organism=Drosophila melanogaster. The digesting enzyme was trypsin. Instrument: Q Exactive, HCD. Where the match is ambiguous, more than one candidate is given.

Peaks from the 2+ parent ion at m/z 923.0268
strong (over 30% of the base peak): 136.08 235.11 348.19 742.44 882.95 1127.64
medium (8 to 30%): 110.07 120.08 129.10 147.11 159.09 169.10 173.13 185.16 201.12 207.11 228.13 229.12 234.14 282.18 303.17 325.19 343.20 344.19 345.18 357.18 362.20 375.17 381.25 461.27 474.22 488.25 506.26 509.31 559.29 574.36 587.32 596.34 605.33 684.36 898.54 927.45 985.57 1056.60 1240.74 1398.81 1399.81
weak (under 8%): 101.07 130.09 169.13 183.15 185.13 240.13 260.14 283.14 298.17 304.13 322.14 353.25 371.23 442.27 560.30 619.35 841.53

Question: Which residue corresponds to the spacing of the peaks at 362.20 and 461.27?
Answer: For a gap of 99.07, the match is valine (V), with residue mass 99.07.

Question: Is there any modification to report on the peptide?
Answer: None.

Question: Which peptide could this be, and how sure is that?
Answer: YALVSAIAASGVPALVQSK
Assignment confidence: 99%

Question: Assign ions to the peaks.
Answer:
101.07: imm. Q
129.10: y1-H2O
130.09: y1-NH3
136.08: imm. Y
147.11: y1
169.10: internal-PA
185.13: internal-AL
207.11: a2
228.13: internal-VQ
234.14: y2
235.11: b2
282.18: internal-PAL
325.19: internal-GVPA
343.20: internal-SAIA
344.19: y3-H2O
345.18: y3-NH3
348.19: b3
362.20: y3
371.23: internal-ALVS
381.25: internal-VPAL
461.27: y4
509.31: internal-PALVQ
574.36: y5
587.32: b6-H2O
596.34: internal-PALVQS
605.33: b6
742.44: y7
898.54: y9
985.57: y10
1056.60: y11
1127.64: y12
1240.74: y13
1398.81: y15
1399.81: y15 13C

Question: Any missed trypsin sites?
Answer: Zero missed sites.